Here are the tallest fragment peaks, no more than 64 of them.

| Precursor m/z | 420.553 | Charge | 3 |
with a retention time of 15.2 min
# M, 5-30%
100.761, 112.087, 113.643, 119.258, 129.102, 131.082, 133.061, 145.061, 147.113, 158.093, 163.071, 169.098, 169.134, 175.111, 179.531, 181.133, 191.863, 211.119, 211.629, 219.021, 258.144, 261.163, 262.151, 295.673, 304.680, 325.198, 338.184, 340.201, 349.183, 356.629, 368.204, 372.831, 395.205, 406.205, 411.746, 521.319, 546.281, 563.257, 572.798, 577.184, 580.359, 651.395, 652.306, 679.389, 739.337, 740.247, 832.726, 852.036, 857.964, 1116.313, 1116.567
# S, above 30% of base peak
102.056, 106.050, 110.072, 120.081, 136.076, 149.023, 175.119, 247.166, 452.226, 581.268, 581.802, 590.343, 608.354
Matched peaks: 175.119 -> y(1), 338.184 -> y(2), 395.205 -> y(3), 452.226 -> y(4), 581.268 -> y(5), 652.306 -> y(6), 739.337 -> y(7), 546.281 -> y(10)++, 581.802 -> y(11)++, 169.098 -> b(2), 325.198 -> b(3), 211.629 -> b(4)++, 521.319 -> b(5), 261.163 -> b(5)++, 608.354 -> b(6), 304.680 -> b(6)++, 679.389 -> b(7), 340.201 -> b(7)++, 158.093 -> y(1)-NH3, 563.257 -> y(5)-H2O, 572.798 -> y(11)-H2O++, 590.343 -> b(6)-H2O, 295.673 -> b(6)-H2O++, 580.359 -> a(6), 651.395 -> a(7), 258.144 -> internal VSA, 102.056 -> imm. E, 112.087 -> imm. R-NH3, 136.076 -> imm. Y
ID: PARPVSAEGGYR, 0.99
Chemical formula: C54H86N18O17
Monoisotopic mass: 1258.6418 Da
Share of listed intensity explained: 58%
Cleavages seen: 11 of 11
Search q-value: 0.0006
Protein: ESX-3 secretion system ATPase EccB3 (eccB3, P9WNR3)
Neutral mass: 1258.637 Da
Stretches of unproven order: none

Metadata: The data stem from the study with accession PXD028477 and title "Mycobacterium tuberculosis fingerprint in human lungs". Organisms in this study: Homo sapiens and Mycobacterium tuberculosis H37Rv. Recorded for this sample: material: exhaled breath condensate; extract: total protein, trypsin digest. The peptides come from proteins digested with trypsin. Source instrument: Q Exactive HF-X.